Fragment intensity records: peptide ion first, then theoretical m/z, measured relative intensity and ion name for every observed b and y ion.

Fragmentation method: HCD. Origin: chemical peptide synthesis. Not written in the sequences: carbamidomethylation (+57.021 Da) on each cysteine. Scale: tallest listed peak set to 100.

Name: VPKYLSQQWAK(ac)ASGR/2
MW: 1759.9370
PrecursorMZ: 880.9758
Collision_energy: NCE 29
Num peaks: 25
197.128 13 b2
232.140 6 y2
319.172 11 y3
325.223 17 b3
390.210 15 y4
488.287 25 b4
560.315 11 y5
601.371 19 b5
631.352 16 y6
688.403 6 b6
782.915 33 y13²⁺
816.461 8 b7
817.432 27 y7
831.442 100 y14²⁺
944.520 8 b8
945.490 20 y8
1073.549 21 y9
1130.599 3 b9
1160.581 60 y10
1201.636 2 b10
1273.665 44 y11
1371.742 2 b11
1436.728 49 y12
1442.779 3 b12
1564.823 13 y13

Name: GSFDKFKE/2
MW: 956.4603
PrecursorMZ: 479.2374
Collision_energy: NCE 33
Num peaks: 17
145.061 41 b2
148.060 79 y1
276.163 50 y4²⁺
292.129 4 b3
333.676 18 y5²⁺
405.711 6 b7²⁺
407.156 13 b4
407.211 59 y6²⁺
423.224 46 y3
450.727 42 y7²⁺
535.251 6 b5
551.319 49 y4
666.346 100 y5
682.320 26 b6
810.414 3 b7
813.414 36 y6
900.446 1 y7

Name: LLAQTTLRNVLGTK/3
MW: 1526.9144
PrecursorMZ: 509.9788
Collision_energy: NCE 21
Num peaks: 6
227.175 14 b2
298.213 1 b3
551.833 3 y10²⁺
615.862 7 y11²⁺
651.380 100 y12²⁺
707.922 15 y13²⁺

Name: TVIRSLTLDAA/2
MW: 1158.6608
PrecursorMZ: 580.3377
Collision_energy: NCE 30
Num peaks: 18
161.092 49 y2
201.123 58 b2
276.119 11 y3
386.240 6 b7²⁺
389.203 3 y4
442.782 4 b8²⁺
470.309 8 b4
490.251 3 y5
500.295 25 b9²⁺
535.814 5 b10²⁺
557.341 4 b5
670.425 32 b6
771.472 44 b7
846.468 6 y8
884.556 37 b8
959.552 22 y9
999.583 100 b9
1070.620 7 b10

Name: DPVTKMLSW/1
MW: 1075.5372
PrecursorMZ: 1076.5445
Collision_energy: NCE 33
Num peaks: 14
205.097 2 y1
213.087 14 b2
292.129 8 y2
312.155 51 b3
405.213 2 y3
413.203 73 b4
536.254 3 y4
541.298 33 b5
664.349 25 y5
672.339 100 b6
765.396 22 y6
785.423 49 b7
872.455 17 b8
961.518 18 y8

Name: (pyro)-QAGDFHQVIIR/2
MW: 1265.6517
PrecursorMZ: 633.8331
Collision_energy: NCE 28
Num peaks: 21
175.119 43 y1
183.076 2 b2
288.203 27 y2
355.125 32 b4
383.240 58 y6²⁺
401.287 45 y3
433.693 1 b8²⁺
456.774 83 y7²⁺
500.355 48 y4
502.193 2 b5
514.288 6 y8²⁺
542.799 13 y9²⁺
578.317 2 y10²⁺
628.414 100 y5
639.252 37 b6
765.473 44 y6
767.311 31 b7
866.379 25 b8
912.541 6 y7
979.463 18 b9
1092.547 9 b10

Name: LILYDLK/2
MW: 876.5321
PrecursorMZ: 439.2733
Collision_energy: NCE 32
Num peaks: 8
147.113 23 y1
227.175 37 b2
260.197 71 y2
340.259 1 b3
375.224 33 y3
538.287 32 y4
651.371 100 y5
764.455 18 y6

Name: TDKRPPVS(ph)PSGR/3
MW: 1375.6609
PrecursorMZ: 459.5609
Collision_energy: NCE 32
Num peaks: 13
175.119 17 y1
208.616 17 y4²⁺
217.082 28 b2
232.140 6 y2
299.669 7 b5²⁺
319.172 10 y3
416.225 100 y4
438.702 16 y8²⁺
501.278 15 b4
516.753 16 y9²⁺
580.800 43 y10²⁺
598.331 7 b5
638.314 17 y11²⁺

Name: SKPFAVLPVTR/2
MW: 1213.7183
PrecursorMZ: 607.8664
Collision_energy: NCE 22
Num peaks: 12
216.134 28 b2
472.288 8 y4
500.303 100 y9²⁺
531.293 2 b5
564.350 1 y10²⁺
585.372 8 y5
630.361 3 b6
684.440 7 y6
743.445 3 b7
755.477 8 y7
902.546 4 y8
999.599 36 y9

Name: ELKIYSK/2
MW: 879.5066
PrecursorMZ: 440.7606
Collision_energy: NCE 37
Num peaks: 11
147.113 56 y1
234.145 100 y2
243.134 3 b2
319.697 8 y5²⁺
371.229 3 b3
376.239 4 y6²⁺
397.208 76 y3
484.313 5 b4
510.292 39 y4
638.387 20 y5
751.471 2 y6